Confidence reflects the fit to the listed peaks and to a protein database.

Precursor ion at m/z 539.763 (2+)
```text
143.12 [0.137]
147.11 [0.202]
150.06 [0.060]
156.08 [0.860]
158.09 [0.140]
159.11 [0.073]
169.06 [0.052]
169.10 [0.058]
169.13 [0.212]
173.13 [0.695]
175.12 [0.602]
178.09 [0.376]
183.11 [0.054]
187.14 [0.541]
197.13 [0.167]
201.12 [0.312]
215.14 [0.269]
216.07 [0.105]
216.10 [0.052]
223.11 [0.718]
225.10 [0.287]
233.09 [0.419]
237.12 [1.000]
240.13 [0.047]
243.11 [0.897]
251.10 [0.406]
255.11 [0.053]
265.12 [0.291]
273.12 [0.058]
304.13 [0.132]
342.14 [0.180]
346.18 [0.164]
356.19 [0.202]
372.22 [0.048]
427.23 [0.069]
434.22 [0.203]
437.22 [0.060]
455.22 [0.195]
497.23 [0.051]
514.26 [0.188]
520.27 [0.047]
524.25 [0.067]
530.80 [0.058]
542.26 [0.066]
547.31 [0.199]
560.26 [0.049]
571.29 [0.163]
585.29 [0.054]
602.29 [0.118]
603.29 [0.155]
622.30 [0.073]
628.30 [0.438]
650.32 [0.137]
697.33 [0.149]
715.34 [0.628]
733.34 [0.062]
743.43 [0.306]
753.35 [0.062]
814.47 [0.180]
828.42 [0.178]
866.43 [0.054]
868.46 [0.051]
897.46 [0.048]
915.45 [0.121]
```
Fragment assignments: 156.08 y1+, 243.11 y2+, 356.19 y3+, 514.26 y5+, 571.29 y6+, 628.30 y7+, 715.34 y8+, 828.42 y9+, 915.45 y10+, 251.10 b2+, 225.10 y2-H2O+, 697.33 y8-H2O+, 233.09 b2-H2O+, 346.18 b3-H2O+, 223.11 a2+, 173.13 internal SL-CO, 183.11 internal SL-H2O, 187.14 internal TL-CO, 197.13 internal TL-H2O, 201.12 internal SL, 215.14 internal TL, 216.10 internal GGT, 273.12 internal GGGT
Plausible peptides:
1. YSLSGGGTLSH | 99%
Modified residues: none | Chemical formula: C46H71N13O17 | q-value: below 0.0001 | Source protein: Serine/threonine-protein kinase 24 (STK24, A0A3Q2HQI5) | Position in protein: 450-460 | Species: Equus caballus | Neutral mass: 1077.511 Da | Order not fixed by the main ion series: G7-T8

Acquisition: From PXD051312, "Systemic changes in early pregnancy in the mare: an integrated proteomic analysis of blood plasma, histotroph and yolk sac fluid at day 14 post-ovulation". Organism: Equus caballus. Protease: trypsin. Peptide fragmentation: HCD.